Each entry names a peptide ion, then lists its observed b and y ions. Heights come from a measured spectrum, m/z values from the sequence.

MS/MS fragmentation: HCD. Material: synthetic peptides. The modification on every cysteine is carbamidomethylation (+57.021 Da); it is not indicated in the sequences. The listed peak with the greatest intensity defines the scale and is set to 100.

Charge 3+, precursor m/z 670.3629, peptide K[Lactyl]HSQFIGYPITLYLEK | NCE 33
147.113	9 = y1,
276.155	8 = y2,
338.182	31 = b2,
350.674	3 = b5^2+,
389.239	14 = y3,
425.214	8 = b3,
435.727	3 = b7^2+,
488.789	34 = y8^2+,
552.303	27 = y4,
553.273	24 = b4,
570.321	8 = y9^2+,
665.387	19 = y5,
700.341	61 = b5,
766.435	75 = y6,
813.425	17 = b6,
870.447	77 = b7,
879.519	28 = y7,
976.571	100 = y8,
1033.510	34 = b8,
1139.635	3 = y9,
1196.656	13 = y10

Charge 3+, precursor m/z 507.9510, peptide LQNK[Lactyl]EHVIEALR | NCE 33
175.119	36 = y1,
242.150	32 = b2,
288.203	8 = y2,
356.193	3 = b3,
359.240	41 = y3,
411.709	6 = b6^2+,
419.251	35 = y7^2+,
461.243	5 = b7^2+,
483.772	7 = y8^2+,
488.283	55 = y4,
583.830	35 = y9^2+,
601.367	98 = y5,
640.852	100 = y10^2+,
700.435	80 = y6,
704.881	17 = y11^2+,
822.410	5 = b6,
837.494	72 = y7,
966.537	52 = y8,
1166.653	8 = y9

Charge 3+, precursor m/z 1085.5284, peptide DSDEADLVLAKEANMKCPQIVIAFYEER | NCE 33
175.119	28 = y1,
304.162	8 = y2,
372.172	6 = y5^2+,
433.204	6 = y3,
596.267	12 = y4,
743.336	11 = y5,
814.373	22 = y6,
927.457	27 = y7,
1026.526	32 = y8,
1139.609	9 = y9,
1364.721	100 = y11,
1524.752	58 = y12,
1526.760	21 = y26^2+

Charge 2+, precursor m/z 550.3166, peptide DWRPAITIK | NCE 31
147.113	100 = y1,
260.197	22 = y2,
302.114	3 = b2,
313.656	1 = b5^2+,
361.245	15 = y3,
370.198	2 = b6^2+,
399.763	4 = y7^2+,
420.722	12 = b7^2+,
458.215	8 = b3,
474.329	1 = y4,
492.803	89 = y8^2+,
626.305	10 = b5,
642.419	11 = y6,
739.389	21 = b6,
798.520	3 = y7,
840.436	44 = b7,
953.520	19 = b8